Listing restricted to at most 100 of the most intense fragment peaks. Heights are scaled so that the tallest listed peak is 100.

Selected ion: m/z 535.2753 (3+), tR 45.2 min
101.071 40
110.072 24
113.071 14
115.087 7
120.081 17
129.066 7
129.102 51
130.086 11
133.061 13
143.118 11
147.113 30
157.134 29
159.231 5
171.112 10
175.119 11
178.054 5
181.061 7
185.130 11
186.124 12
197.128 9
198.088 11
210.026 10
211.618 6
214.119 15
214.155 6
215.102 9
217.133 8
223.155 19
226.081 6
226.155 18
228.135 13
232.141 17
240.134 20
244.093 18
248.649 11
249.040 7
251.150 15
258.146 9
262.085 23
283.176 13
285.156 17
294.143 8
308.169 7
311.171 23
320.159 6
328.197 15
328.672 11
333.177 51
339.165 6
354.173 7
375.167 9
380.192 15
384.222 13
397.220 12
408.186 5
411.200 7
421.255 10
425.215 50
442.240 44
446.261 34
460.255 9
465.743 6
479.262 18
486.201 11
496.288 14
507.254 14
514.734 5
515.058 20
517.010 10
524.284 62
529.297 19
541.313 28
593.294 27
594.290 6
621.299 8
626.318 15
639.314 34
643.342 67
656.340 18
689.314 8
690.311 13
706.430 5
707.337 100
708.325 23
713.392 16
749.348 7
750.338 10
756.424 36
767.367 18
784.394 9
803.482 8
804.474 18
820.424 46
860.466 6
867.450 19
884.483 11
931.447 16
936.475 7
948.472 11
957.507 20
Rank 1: R(+0.98)GLNVDQLNM(+15.99)LGEK (90%)
PTMs: citrullination on R1 and oxidation on M10 | Molecular formula: C66H114N20O24S | Intensity explained: 55% | Protein: Signal transducer and activator of transcription 1-alpha/beta (STAT1, P42224) | Position in protein: 512-525
Assignments: [(707.337, "y(6)"), (643.342, "y(6)-CH4SO"), (524.284, "b(5)-NH3"), (333.177, "y(3)"), (129.102, "y(1)-H2O"), (425.215, "b(4)-NH3"), (820.424, "y(7)"), (442.240, "b(4)"), (101.071, "imm. Q"), (756.424, "y(7)-CH4SO"), (446.261, "y(4)"), (639.314, "b(6)-NH3"), (147.113, "y(1)"), (541.313, "b(5)"), (593.294, "y(5)"), (311.171, "b(3)-NH3"), (529.297, "y(5)-CH4SO"), (767.367, "b(7)-NH3"), (656.340, "b(6)"), (285.156, "internal GLN"), (931.447, "y(8)-NH3"), (328.197, "b(3)"), (384.222, "internal GLNV"), (690.311, "y(6)-NH3"), (884.483, "y(8)-CH4SO"), (130.086, "y(1)-NH3"), (948.472, "y(8)"), (328.672, "b(6) 2+"), (198.088, "b(2)-NH3"), (784.394, "b(7)"), (258.146, "y(2)-H2O"), (375.167, "internal LNM(+15.99)"), (354.173, "y(6) 2+"), (320.159, "b(6)-NH3 2+"), (465.743, "y(8)-H2O 2+")]

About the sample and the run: The proteins had been digested by trypsin. Mass spectrometer: Q Exactive. Fragmentation method: HCD.